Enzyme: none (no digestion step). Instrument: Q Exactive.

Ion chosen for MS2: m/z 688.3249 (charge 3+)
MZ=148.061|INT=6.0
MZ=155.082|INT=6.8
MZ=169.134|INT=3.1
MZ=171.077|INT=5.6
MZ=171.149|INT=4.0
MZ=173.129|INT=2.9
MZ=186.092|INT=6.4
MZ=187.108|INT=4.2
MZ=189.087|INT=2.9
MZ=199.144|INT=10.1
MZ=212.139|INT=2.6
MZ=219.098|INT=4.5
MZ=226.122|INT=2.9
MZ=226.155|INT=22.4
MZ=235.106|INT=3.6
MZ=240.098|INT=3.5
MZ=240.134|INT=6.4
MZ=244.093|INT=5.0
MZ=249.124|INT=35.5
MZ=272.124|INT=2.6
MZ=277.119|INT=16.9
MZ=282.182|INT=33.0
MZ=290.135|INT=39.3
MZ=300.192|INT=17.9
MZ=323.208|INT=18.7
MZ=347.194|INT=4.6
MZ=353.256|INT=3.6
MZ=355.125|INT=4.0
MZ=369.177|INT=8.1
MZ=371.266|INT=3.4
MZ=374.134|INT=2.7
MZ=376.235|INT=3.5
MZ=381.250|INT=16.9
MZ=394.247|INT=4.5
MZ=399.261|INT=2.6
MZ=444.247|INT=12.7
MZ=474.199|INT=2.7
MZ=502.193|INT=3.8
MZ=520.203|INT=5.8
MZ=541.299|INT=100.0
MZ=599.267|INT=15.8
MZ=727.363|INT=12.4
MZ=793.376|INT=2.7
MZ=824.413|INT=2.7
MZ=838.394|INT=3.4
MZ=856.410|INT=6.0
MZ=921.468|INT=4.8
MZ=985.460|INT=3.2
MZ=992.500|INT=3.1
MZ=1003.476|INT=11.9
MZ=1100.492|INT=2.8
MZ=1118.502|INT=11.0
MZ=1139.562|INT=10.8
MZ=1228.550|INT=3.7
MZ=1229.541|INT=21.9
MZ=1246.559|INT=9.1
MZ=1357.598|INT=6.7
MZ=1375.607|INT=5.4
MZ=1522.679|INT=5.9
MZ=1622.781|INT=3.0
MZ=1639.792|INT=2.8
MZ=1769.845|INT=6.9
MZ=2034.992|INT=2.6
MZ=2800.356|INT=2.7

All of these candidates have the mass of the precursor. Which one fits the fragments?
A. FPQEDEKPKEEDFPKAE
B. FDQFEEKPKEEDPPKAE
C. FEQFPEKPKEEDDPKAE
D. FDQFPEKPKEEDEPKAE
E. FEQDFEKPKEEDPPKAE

Best fit: E
b and y ions matched: 4 for A, 7 for B, 6 for C, 4 for D and 9 for E.

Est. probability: 99%
Ion assignments:
ion	m/z
y1	148.061
y2	219.098
a2	249.124
b2	277.119
internal PPK	323.208
y3	347.194
internal PPKA	394.247
y4	444.247
b4-H2O	502.193
b4	520.203
y5	541.299
internal PKEED	599.267
y10	1139.562
b12	1522.679